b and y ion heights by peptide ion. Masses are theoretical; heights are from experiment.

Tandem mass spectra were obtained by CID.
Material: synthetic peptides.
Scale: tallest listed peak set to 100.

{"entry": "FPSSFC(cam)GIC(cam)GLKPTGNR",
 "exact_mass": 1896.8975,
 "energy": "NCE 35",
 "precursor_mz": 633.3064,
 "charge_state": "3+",
 "ions": [[224.119, 1, "y4(2+)"], [245.128, 7, "b2"], [272.646, 1, "y5(2+)"], [289.162, 1, "y2"], [332.160, 3, "b3"], [336.693, 1, "y6(2+)"], [346.183, 1, "y3"], [393.235, 1, "y7(2+)"], [419.193, 2, "b4"], [421.746, 2, "y8(2+)"], [447.231, 2, "y4"], [501.761, 6, "y9(2+)"], [544.284, 30, "y5"], [558.303, 3, "y10(2+)"], [566.261, 15, "b5"], [586.814, 18, "y11(2+)"], [666.829, 39, "y12(2+)"], [672.379, 4, "y6"], [677.818, 1, "b12(2+)"], [726.292, 2, "b6"], [726.344, 2, "b13(2+)"], [740.363, 26, "y13(2+)"], [783.879, 34, "y14(2+)"], [805.379, 1, "b15(2+)"], [827.395, 100, "y15(2+)"], [842.484, 3, "y8"], [862.400, 1, "b16(2+)"], [875.922, 16, "y16(2+)"], [896.397, 1, "b8"], [1002.515, 2, "y9"], [1056.428, 1, "b9"], [1113.449, 1, "b10"], [1115.599, 1, "y10"], [1172.620, 1, "y11"], [1226.533, 3, "b11"], [1332.651, 1, "y12"], [1354.628, 1, "b12"]]}

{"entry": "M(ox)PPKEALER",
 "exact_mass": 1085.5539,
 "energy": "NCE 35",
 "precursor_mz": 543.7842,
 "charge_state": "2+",
 "ions": [[175.119, 12, "y1"], [244.645, 4, "y4(2+)"], [245.095, 9, "b2"], [300.147, 1, "b5(2+)"], [304.162, 7, "y2"], [309.166, 1, "y5(2+)"], [335.665, 1, "b6(2+)"], [342.148, 2, "b3"], [373.214, 5, "y6(2+)"], [392.207, 2, "b7(2+)"], [417.246, 6, "y3"], [421.740, 100, "y7(2+)"], [456.728, 4, "b8(2+)"], [470.243, 34, "b4"], [470.267, 34, "y8(2+)"], [488.283, 22, "y4"], [599.286, 10, "b5"], [617.325, 39, "y5"], [670.323, 3, "b6"], [745.420, 22, "y6"], [783.407, 4, "b7"], [842.473, 83, "y7"], [912.450, 15, "b8"], [939.526, 9, "y8"]]}

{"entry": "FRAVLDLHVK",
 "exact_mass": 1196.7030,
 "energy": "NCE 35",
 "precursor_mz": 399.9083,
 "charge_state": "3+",
 "ions": [[147.113, 7, "y1"], [188.111, 1, "b3(2+)"], [192.124, 9, "y3(2+)"], [237.645, 11, "b4(2+)"], [246.181, 14, "y2"], [248.666, 100, "y4(2+)"], [294.187, 6, "b5(2+)"], [304.177, 4, "b2"], [306.179, 17, "y5(2+)"], [351.700, 12, "b6(2+)"], [362.721, 19, "y6(2+)"], [375.214, 8, "b3"], [383.240, 30, "y3"], [408.242, 1, "b7(2+)"], [412.255, 1, "y7(2+)"], [447.774, 3, "y8(2+)"], [474.282, 66, "b4"], [476.772, 28, "b8(2+)"], [496.324, 22, "y4"], [526.306, 8, "b9(2+)"], [587.366, 11, "b5"], [611.351, 61, "y5"], [702.393, 54, "b6"], [724.435, 9, "y6"], [815.477, 6, "b7"], [823.504, 1, "y7"]]}

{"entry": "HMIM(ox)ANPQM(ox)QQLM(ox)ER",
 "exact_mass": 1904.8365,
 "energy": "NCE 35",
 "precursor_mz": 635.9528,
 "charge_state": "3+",
 "ions": [[226.102, 6, "y3(2+)"], [265.117, 1, "b4(2+)"], [269.107, 1, "b2"], [282.644, 1, "y4(2+)"], [304.162, 5, "y2"], [346.673, 2, "y5(2+)"], [357.657, 4, "b6(2+)"], [382.191, 1, "b3"], [406.183, 2, "b7(2+)"], [410.703, 1, "y6(2+)"], [451.197, 11, "y3"], [470.212, 5, "b8(2+)"], [484.220, 8, "y7(2+)"], [529.226, 11, "b4"], [543.730, 17, "b9(2+)"], [548.250, 2, "y8(2+)"], [564.281, 17, "y4"], [596.776, 100, "y9(2+)"], [600.263, 8, "b5"], [607.759, 18, "b10(2+)"], [653.798, 4, "y10(2+)"], [671.789, 19, "b11(2+)"], [689.316, 1, "y11(2+)"], [692.340, 10, "y5"], [714.306, 66, "b6"], [728.331, 21, "b12(2+)"], [801.848, 12, "b13(2+)"], [811.359, 1, "b7"], [820.398, 15, "y6"], [866.370, 7, "b14(2+)"], [884.896, 1, "y14(2+)"], [939.418, 5, "b8"], [967.434, 15, "y7"], [1086.453, 2, "b9"], [1095.492, 1, "y8"], [1192.545, 2, "y9"], [1214.511, 1, "b10"], [1306.588, 1, "y10"], [1342.570, 1, "b11"], [1377.625, 1, "y11"]]}

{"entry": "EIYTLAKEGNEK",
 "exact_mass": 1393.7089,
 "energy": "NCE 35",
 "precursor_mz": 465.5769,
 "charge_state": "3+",
 "ions": [[147.113, 1, "y1"], [224.114, 1, "y4(2+)"], [243.134, 2, "b2"], [276.155, 1, "y2"], [288.635, 3, "y5(2+)"], [352.682, 21, "y6(2+)"], [388.201, 66, "y7(2+)"], [390.198, 2, "y3"], [410.234, 3, "b7(2+)"], [444.743, 42, "y8(2+)"], [447.220, 15, "y4"], [495.267, 100, "y9(2+)"], [503.266, 1, "b9(2+)"], [507.245, 1, "b4"], [560.288, 1, "b10(2+)"], [576.798, 79, "y10(2+)"], [624.809, 5, "b11(2+)"], [633.340, 8, "y11(2+)"], [691.366, 1, "b6"], [704.357, 1, "y6"], [775.394, 1, "y7"], [819.461, 1, "b7"]]}

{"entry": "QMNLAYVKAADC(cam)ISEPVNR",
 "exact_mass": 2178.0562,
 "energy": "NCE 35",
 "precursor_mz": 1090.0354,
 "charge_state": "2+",
 "ions": [[374.149, 1, "b3"], [388.230, 1, "y3"], [485.283, 30, "y4"], [487.233, 1, "b4"], [545.253, 1, "y9(2+)"], [558.270, 2, "b5"], [603.303, 1, "b11(2+)"], [614.326, 4, "y5"], [616.290, 1, "y11(2+)"], [680.338, 2, "y12(2+)"], [683.318, 1, "b12(2+)"], [701.358, 11, "y6"], [721.334, 3, "b6"], [729.872, 2, "y13(2+)"], [739.860, 1, "b13(2+)"], [783.376, 1, "b14(2+)"], [814.442, 3, "y7"], [820.402, 6, "b7"], [896.424, 1, "b16(2+)"], [945.958, 1, "b17(2+)"], [948.497, 1, "b8"], [974.472, 100, "y8"], [1002.979, 8, "b18(2+)"], [1019.534, 6, "b9"], [1026.006, 1, "y18(2+)"], [1089.499, 1, "y9"], [1090.571, 1, "b10"], [1160.536, 20, "y10"], [1205.598, 34, "b11"], [1231.574, 39, "y11"], [1359.669, 32, "y12"], [1365.629, 1, "b12"], [1458.737, 15, "y13"], [1478.713, 2, "b13"], [1565.745, 1, "b14"], [1621.800, 10, "y14"], [1692.837, 5, "y15"], [1694.788, 9, "b15"], [1805.921, 1, "y16"], [1919.964, 1, "y17"]]}

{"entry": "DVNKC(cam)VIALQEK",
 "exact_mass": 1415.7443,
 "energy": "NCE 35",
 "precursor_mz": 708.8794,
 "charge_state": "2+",
 "ions": [[215.103, 5, "b2"], [276.155, 7, "y2"], [329.146, 6, "b3"], [351.213, 2, "y6(2+)"], [404.214, 10, "y3"], [415.215, 2, "b7(2+)"], [457.241, 6, "b4"], [507.276, 1, "b9(2+)"], [517.298, 22, "y4"], [544.810, 21, "y9(2+)"], [571.305, 4, "b10(2+)"], [588.335, 56, "y5"], [601.832, 60, "y10(2+)"], [617.271, 13, "b5"], [635.827, 9, "b11(2+)"], [651.366, 51, "y11(2+)"], [701.419, 33, "y6"], [716.340, 5, "b6"], [800.488, 30, "y7"], [829.424, 20, "b7"], [900.461, 14, "b8"], [960.518, 100, "y8"], [1013.545, 16, "b9"], [1088.613, 16, "y9"], [1141.603, 7, "b10"], [1202.656, 7, "y10"], [1270.646, 12, "b11"], [1301.725, 1, "y11"]]}

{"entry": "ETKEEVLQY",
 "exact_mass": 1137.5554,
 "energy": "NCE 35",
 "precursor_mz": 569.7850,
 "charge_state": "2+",
 "ions": [[182.081, 71, "y1"], [231.098, 2, "b2"], [244.621, 1, "b4(2+)"], [310.140, 65, "y2"], [359.193, 4, "b3"], [423.224, 98, "y3"], [454.740, 1, "y7(2+)"], [479.248, 100, "b8(2+)"], [488.235, 7, "b4"], [505.264, 4, "y8(2+)"], [522.292, 23, "y4"], [617.278, 12, "b5"], [651.335, 4, "y5"], [716.346, 41, "b6"], [780.377, 8, "y6"], [829.430, 47, "b7"], [908.472, 10, "y7"], [957.489, 61, "b8"], [1009.520, 1, "y8"]]}

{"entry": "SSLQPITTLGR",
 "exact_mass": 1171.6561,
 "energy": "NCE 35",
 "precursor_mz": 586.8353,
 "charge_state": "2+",
 "ions": [[175.071, 1, "b2"], [175.119, 1, "y1"], [232.140, 2, "y2"], [274.164, 1, "y5(2+)"], [288.155, 6, "b3"], [345.224, 2, "y3"], [379.232, 1, "y7(2+)"], [416.214, 30, "b4"], [443.261, 7, "y8(2+)"], [446.272, 4, "y4"], [499.803, 12, "y9(2+)"], [513.267, 2, "b5"], [543.319, 2, "y10(2+)"], [547.320, 6, "y5"], [626.351, 4, "b6"], [660.404, 2, "y6"], [727.398, 2, "b7"], [757.457, 100, "y7"], [828.446, 1, "b8"], [885.515, 8, "y8"], [941.530, 2, "b9"], [998.552, 2, "b10"], [998.599, 2, "y9"]]}

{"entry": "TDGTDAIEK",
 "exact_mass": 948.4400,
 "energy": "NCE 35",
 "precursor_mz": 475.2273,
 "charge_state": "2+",
 "ions": [[147.113, 4, "y1"], [217.082, 39, "b2"], [274.103, 4, "b3"], [276.155, 8, "y2"], [288.155, 2, "y5(2+)"], [367.190, 2, "y7(2+)"], [375.151, 14, "b4"], [424.703, 3, "y8(2+)"], [460.277, 6, "y4"], [490.178, 3, "b5"], [561.215, 2, "b6"], [575.304, 20, "y5"], [674.299, 4, "b7"], [676.351, 7, "y6"], [733.373, 100, "y7"], [803.342, 4, "b8"], [848.400, 6, "y8"]]}

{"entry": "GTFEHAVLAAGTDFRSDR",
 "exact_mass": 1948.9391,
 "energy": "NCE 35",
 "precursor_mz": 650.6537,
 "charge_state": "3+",
 "ions": [[267.143, 2, "y4(2+)"], [290.146, 1, "y2"], [306.145, 1, "b3"], [322.145, 1, "b6(2+)"], [340.677, 69, "y5(2+)"], [377.178, 3, "y3"], [398.191, 3, "y6(2+)"], [428.222, 1, "b8(2+)"], [435.187, 2, "b4"], [448.715, 2, "y7(2+)"], [463.740, 1, "b9(2+)"], [477.225, 7, "y8(2+)"], [499.259, 2, "b10(2+)"], [512.744, 6, "y9(2+)"], [533.279, 2, "y4"], [548.263, 23, "y10(2+)"], [572.246, 17, "b5"], [578.293, 2, "b12(2+)"], [604.805, 45, "y11(2+)"], [635.807, 3, "b13(2+)"], [643.283, 17, "b6"], [654.339, 12, "y12(2+)"], [680.347, 5, "y5"], [689.857, 100, "y13(2+)"], [709.341, 1, "b14(2+)"], [742.352, 11, "b7"], [758.387, 87, "y14(2+)"], [787.392, 1, "b15(2+)"], [795.374, 1, "y6"], [822.908, 36, "y15(2+)"], [830.908, 1, "b16(2+)"], [855.436, 7, "b8"], [888.421, 35, "b17(2+)"], [896.422, 34, "y7"], [896.442, 34, "y16(2+)"], [926.473, 5, "b9"], [946.966, 1, "y17(2+)"], [953.444, 1, "y8"], [997.510, 4, "b10"], [1024.481, 1, "y9"], [1054.532, 1, "b11"], [1095.518, 1, "y10"], [1155.579, 2, "b12"], [1208.602, 1, "y11"], [1270.606, 8, "b13"], [1417.675, 1, "b14"]]}

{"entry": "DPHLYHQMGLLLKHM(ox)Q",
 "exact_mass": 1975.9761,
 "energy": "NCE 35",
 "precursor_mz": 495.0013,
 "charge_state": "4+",
 "ions": [[147.076, 3, "y1"], [175.577, 1, "b3(2+)"], [187.093, 1, "y4(3+)"], [213.087, 3, "b2"], [216.089, 1, "y3(2+)"], [232.119, 1, "b4(2+)"], [255.122, 1, "b6(3+)"], [262.483, 4, "y6(3+)"], [280.136, 1, "y4(2+)"], [294.112, 9, "y2"], [300.177, 1, "y7(3+)"], [313.650, 1, "b5(2+)"], [336.679, 3, "y5(2+)"], [350.146, 3, "b3"], [360.496, 1, "b9(3+)"], [362.865, 1, "y9(3+)"], [398.190, 2, "b10(3+)"], [431.171, 9, "y3"], [446.209, 11, "b7(2+)"], [449.763, 3, "y7(2+)"], [473.580, 6, "b12(3+)"], [478.273, 15, "y8(2+)"], [505.592, 13, "y12(3+)"], [511.729, 5, "b8(2+)"], [516.278, 4, "b13(3+)"], [543.794, 100, "y9(2+)"], [559.266, 12, "y4"], [561.964, 10, "b14(3+)"], [596.782, 15, "b10(2+)"], [607.823, 18, "y10(2+)"], [610.976, 29, "b15(3+)"], [621.324, 3, "y15(3+)"], [626.293, 12, "b5"], [653.324, 10, "b11(2+)"], [672.350, 9, "y5"], [676.352, 6, "y11(2+)"], [709.866, 2, "b12(2+)"], [757.884, 4, "y12(2+)"], [763.352, 5, "b6"], [773.914, 1, "b13(2+)"], [785.434, 2, "y6"], [814.426, 1, "y13(2+)"], [842.443, 2, "b14(2+)"], [891.411, 1, "b7"], [898.518, 1, "y7"], [931.482, 1, "y15(2+)"], [955.539, 1, "y8"], [1022.451, 1, "b8"], [1079.473, 1, "b9"], [1086.580, 1, "y9"], [1192.557, 1, "b10"], [1305.641, 1, "b11"], [1418.725, 1, "b12"]]}

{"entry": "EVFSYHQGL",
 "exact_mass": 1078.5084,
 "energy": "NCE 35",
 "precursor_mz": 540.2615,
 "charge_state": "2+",
 "ions": [[189.123, 4, "y2"], [229.118, 18, "b2"], [309.156, 1, "y5(2+)"], [317.182, 3, "y3"], [352.672, 4, "y6(2+)"], [376.187, 6, "b3"], [382.174, 1, "b6(2+)"], [426.206, 100, "y7(2+)"], [446.203, 7, "b7(2+)"], [454.241, 57, "y4"], [463.219, 4, "b4"], [474.714, 38, "b8(2+)"], [475.740, 9, "y8(2+)"], [617.304, 51, "y5"], [626.282, 1, "b5"], [704.336, 89, "y6"], [763.341, 2, "b6"], [851.405, 59, "y7"], [891.400, 2, "b7"], [948.421, 4, "b8"], [950.473, 3, "y8"]]}